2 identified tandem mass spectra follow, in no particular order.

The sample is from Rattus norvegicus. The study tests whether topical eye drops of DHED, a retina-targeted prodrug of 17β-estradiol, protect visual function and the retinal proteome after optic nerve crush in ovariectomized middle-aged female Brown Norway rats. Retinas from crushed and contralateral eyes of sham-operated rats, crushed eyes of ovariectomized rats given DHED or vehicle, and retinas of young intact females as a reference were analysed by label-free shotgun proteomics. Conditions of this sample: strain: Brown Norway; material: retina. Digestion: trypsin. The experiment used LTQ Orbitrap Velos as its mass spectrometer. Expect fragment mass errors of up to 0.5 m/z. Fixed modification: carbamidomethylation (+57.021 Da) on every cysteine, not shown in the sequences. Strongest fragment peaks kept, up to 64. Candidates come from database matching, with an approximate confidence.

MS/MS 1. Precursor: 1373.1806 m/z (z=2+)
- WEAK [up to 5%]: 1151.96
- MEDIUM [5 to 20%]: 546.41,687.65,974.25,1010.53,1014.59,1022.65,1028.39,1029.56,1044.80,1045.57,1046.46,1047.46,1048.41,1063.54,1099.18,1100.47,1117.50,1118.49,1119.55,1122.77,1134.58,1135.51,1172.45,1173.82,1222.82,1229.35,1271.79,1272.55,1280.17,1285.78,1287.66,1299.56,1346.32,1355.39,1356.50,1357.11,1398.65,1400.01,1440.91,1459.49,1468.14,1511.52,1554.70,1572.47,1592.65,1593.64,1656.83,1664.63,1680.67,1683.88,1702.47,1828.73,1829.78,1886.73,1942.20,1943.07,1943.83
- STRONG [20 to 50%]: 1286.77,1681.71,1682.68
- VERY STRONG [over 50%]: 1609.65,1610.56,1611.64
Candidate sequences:
- DATNVGDEGGFAPNNLENKDALELLK as its M+1 isotope: 0.85
Molecular formula: C117H186N32O44
Theoretical neutral mass: 2743.3301 Da
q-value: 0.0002
Organism: Rattus norvegicus
Observed mass: 2744.347 Da (M+1 peak)
Order not shown by the fragments: D1-T3, N4-V5, G6-E8, P13-N14, E17-L25
Marked peaks:
b11-NH3 1046.46
b11 1063.54
b12-NH3 1117.50
y21++ 1122.77
b12 1134.58
b12 isotope 1135.51
y10 or y22++ 1172.45
y23++ 1229.35
y11 1285.78
b25++ 1299.56
y12 1400.01
b15 1459.49
b16-H2O 1554.70
b16 1572.47
y14 1610.56
y14 isotope 1611.64
y15 1681.71
y15 isotope 1682.68
y16 1828.73
y16 isotope 1829.78
y18 1943.07

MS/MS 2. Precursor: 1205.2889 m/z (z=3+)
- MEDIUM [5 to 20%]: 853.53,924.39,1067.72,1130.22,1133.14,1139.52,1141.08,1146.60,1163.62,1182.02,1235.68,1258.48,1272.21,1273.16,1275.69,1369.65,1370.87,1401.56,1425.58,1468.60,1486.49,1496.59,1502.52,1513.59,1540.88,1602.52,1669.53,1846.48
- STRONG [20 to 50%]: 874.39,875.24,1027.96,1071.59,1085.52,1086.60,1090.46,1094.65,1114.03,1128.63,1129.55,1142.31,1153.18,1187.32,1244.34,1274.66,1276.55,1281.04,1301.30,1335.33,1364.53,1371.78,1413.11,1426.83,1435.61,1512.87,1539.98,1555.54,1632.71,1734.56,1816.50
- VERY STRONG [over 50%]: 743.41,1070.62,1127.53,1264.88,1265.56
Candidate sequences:
- YIAPTILVDVDPQSPVMQEEIFGPVMPIVCVR as its M+1 isotope: 0.90
Molecular formula: C164H262N38O47S3
Theoretical neutral mass: 3611.8442 Da
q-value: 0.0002
Organism: Rattus norvegicus
Observed mass: 3612.845 Da (M+1 peak)
Order not shown by the fragments: Y1-V8, D9-V10, D11-Q13, P15-E20, P24-V25, P27-R32
Marked peaks:
y6 743.41
b8-H2O 853.53
y7 874.39
y9 1070.62
y9 isotope 1071.59
b10 1085.52
y19++ 1094.65
b20++ 1114.03
y10 1127.53
y10 isotope 1128.63
y22++ 1264.88
b23++ 1272.21
y11 1274.66
y11 isotope 1275.69
y12-H2O 1369.65
y24++ 1371.78
b13 1425.58
b26-H2O++ 1426.83
b26++ 1435.61
b14 1512.87